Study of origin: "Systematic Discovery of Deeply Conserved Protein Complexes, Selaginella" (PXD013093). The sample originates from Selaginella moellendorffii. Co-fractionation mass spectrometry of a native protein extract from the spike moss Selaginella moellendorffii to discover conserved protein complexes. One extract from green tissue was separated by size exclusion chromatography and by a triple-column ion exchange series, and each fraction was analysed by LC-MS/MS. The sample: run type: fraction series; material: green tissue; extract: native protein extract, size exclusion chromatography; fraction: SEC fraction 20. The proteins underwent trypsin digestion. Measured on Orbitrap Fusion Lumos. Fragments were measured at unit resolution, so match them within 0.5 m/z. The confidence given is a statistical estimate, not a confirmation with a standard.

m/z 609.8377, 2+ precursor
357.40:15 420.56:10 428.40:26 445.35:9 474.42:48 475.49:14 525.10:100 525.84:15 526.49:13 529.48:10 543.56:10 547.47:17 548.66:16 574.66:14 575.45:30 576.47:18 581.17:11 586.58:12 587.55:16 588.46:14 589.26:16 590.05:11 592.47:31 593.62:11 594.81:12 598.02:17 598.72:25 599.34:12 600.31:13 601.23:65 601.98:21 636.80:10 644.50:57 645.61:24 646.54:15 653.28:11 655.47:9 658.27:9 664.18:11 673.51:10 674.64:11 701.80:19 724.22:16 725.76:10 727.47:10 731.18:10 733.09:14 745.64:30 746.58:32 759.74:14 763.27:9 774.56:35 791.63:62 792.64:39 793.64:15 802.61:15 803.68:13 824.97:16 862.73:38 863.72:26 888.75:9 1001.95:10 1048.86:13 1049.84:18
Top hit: VAWAFGLGLER
ID confidence: very strong, 99%
Lower-ranked matches: none close
Molecular formula: C58H87N15O14
Bonds covered: 7 of 10
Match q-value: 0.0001
Taxon: Selaginella moellendorffii
Order taken from the database: V1-A2, L9-R11
Peak assignments:
357.40  b3
428.40  b4
474.42  y4
475.49  y4 13C
525.10  y9²⁺
575.45  b5
587.55  y5
601.23  p-H2O²⁺
644.50  y6
645.61  y6 13C
745.64  b7
774.56  y7-NH3 or a8
791.63  y7
792.64  y7 13C
802.61  b8
862.73  y8
863.72  y8 13C
1048.86  y9